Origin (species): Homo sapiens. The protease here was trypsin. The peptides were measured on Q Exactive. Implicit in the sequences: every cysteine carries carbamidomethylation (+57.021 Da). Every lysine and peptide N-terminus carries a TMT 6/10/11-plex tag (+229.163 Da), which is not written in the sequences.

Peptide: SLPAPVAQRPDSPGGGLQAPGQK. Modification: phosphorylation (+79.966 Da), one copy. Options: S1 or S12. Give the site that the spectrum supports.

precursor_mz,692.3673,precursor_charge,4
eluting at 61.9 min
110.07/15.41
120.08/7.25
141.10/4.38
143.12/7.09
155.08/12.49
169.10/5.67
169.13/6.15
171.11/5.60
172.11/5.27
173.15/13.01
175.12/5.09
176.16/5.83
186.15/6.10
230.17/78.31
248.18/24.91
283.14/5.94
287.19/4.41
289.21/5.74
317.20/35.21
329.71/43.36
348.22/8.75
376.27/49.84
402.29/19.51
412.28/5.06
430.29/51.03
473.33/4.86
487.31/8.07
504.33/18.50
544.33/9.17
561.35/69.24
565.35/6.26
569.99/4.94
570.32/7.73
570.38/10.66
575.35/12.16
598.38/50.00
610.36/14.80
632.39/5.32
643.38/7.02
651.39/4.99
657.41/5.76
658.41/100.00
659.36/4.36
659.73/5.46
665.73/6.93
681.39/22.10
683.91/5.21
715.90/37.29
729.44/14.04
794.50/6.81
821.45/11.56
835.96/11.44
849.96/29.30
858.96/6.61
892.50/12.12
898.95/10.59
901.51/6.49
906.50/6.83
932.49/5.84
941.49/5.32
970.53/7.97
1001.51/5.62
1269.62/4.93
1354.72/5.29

Result: site S12, SLPAPVAQRPDS[Phospho]PGGGLQAPGQK. The modification must be on S12, not on S1, to fit b1 at 317.20, b2 at 430.29 and b4 at 598.38.

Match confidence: 0.90
Labelled peaks:
658.41 y4
230.17 intact tag
561.35 y3
430.29 b2
598.38 b4
376.27 y1
329.71 y4^2
715.90 b12-H3PO4^2
317.20 b1
849.96 b16-H3PO4^2
681.39 b11^2
402.29 a2
504.33 y2
729.44 y5
155.08 internal-PG
575.35 b9^2
821.45 b15-H3PO4^2
570.38 a4
898.95 b16^2
544.33 y3-NH3
487.31 y2-NH3
970.53 b18-H3PO4^2
143.12 internal-VA-CO
906.50 b17-H3PO4^2
794.50 b6
283.14 internal-PGQ
289.21 a1
169.10 internal-PA
171.11 internal-VA
412.28 b2-H2O
141.10 internal-PA-CO